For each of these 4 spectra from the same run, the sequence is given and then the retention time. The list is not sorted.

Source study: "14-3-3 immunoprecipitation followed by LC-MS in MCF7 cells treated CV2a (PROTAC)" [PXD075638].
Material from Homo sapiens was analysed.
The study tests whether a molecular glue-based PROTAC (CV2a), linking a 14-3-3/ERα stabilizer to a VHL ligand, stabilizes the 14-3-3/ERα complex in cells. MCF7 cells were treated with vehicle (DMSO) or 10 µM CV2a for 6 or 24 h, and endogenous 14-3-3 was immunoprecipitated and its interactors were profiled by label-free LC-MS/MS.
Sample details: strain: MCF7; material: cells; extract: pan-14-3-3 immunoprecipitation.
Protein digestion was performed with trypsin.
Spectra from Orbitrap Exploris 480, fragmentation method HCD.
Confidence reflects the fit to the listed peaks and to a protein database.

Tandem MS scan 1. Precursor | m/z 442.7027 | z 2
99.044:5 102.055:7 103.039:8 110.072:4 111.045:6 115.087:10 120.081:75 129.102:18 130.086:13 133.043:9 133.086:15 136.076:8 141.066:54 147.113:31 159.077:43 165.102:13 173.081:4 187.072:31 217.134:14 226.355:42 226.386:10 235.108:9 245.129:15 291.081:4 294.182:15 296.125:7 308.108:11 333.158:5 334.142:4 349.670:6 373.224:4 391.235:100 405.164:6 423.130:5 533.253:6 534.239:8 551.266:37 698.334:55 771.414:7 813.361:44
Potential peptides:
* ADFC[Carbamidomethyl]PFK [almost certain]
Labelled peaks: y3 at 391.235; imm. F at 120.081; y5 at 698.334; y6 at 813.361; a2 at 159.077; y4 at 551.266; y1 at 147.113; b2 at 187.072; y1-H2O at 129.102; int PF at 245.129; y2 at 294.182; int PF-CO at 217.134; y1-NH3 at 130.086; int FC[Carbamidomethyl] at 308.108; imm. C(cam) at 133.043; y4-NH3 at 534.239; y5++ at 349.670; y4-H2O at 533.253; y3-H2O at 373.224; b3 at 334.142
Recorded at 40.3 min

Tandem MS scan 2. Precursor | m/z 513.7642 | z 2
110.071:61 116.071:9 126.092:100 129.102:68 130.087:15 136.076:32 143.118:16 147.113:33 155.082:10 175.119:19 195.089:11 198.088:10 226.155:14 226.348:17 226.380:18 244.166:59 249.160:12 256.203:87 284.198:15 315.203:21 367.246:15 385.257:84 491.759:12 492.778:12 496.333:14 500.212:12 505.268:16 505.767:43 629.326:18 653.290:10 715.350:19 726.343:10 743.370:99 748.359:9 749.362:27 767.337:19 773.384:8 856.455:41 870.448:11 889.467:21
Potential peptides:
* HGESELNLK [almost certain]
Labelled peaks: y1-H2O at 129.102; imm. H at 110.071; y4++ at 244.166; y1 at 147.113; y8 at 889.467; b7 at 767.337; y1-NH3 at 130.087; b2 at 195.089; b6 at 653.290
Recorded at 14.4 min

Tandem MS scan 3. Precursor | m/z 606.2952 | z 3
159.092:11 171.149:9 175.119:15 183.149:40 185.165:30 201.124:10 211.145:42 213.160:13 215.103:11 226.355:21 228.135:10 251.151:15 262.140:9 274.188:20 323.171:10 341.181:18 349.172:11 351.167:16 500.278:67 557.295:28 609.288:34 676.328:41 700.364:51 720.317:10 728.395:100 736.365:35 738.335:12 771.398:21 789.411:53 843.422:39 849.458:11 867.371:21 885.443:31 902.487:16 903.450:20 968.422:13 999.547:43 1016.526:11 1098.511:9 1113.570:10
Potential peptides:
* LHAEGIDLTEEPYSDK [highly likely]
Labelled peaks: b7 at 736.365; y5 at 609.288; y7 at 867.371; b2 at 251.151; y8 at 968.422; y6 at 738.335; y3 at 349.172; y6-H2O at 720.317; y2 at 262.140
Recorded at 42.2 min

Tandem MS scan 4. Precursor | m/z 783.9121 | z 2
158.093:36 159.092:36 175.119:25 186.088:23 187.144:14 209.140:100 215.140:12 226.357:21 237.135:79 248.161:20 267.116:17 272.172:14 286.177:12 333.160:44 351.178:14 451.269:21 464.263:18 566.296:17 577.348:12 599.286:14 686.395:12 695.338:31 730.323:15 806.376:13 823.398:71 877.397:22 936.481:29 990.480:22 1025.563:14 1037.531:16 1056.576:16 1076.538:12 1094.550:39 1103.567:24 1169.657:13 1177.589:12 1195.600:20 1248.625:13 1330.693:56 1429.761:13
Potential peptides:
* HVNILLFMGYMTK [almost certain]
Labelled peaks: a2 at 209.140; b2 at 237.135; y11 at 1330.693; y9 at 1103.567; y7 at 877.397; y8 at 990.480; y2 at 248.161; b4 at 464.263; y6 at 730.323; b9 at 1025.563; y5 at 599.286; b3 at 351.178; y12 at 1429.761; b5 at 577.348
Another precursor seems to contribute: NAFAC[Carbamidomethyl]FDEEATGTIQEDYLR (3+), giving y1 at 175.119; b2 at 186.088; y3 at 451.269; y4 at 566.296; y5 at 695.338; y6 at 823.398; y7 at 936.481; y8 at 1037.531; y9 at 1094.550; y10 at 1195.600
Recorded at 73.0 min